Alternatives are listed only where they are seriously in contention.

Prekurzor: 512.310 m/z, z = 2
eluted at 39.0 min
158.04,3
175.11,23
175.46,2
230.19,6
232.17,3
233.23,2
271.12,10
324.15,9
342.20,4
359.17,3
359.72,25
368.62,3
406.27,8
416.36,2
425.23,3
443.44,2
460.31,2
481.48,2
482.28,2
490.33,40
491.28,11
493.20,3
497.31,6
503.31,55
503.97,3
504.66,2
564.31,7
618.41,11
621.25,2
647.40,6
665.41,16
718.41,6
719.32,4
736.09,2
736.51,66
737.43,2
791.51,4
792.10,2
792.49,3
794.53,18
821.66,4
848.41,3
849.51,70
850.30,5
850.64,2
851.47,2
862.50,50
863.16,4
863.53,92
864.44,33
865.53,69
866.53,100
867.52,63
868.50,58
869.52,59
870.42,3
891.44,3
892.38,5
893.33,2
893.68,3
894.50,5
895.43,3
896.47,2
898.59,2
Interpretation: (tmtpro)-TSATAIR (prob. 99%)
Modified residues: a TMTpro tag on the N-terminus
Calculated monoisotopic mass: 1022.6045 Da
Backbone bonds with an ion: 6 of 6
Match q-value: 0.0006
Measured neutral mass: 1022.605 Da
Order taken from the database: none
Peak labels: 849.51 is b6 | 736.51 is b5 | 503.31 is precursor-H2O^2+ | 175.11 is y1 | 665.41 is b4 | 618.41 is y6 | 271.12 is y2-NH3 | 406.27 is b1 | 564.31 is b3 | 718.41 is b5-H2O | 647.40 is b4-H2O | 342.20 is y3-NH3 | 158.04 is y1-NH3 | 359.17 is y3 | 493.20 is b2 | 737.43 is b5 M+1

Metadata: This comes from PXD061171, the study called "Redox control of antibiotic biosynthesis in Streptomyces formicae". In terms of species, the sample is from Streptomyces formicae. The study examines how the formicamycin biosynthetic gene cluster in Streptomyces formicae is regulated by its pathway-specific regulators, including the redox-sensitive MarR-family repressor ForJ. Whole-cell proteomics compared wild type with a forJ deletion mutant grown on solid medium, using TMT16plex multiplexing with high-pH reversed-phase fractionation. Sample conditions: material: whole-cell biomass; medium: SFM agar; time: 5 days growth. enzyme=trypsin. The measurements used Orbitrap Eclipse as the mass spectrometer and CID for fragmentation. MS2 resolution: low (0.5 m/z tolerance).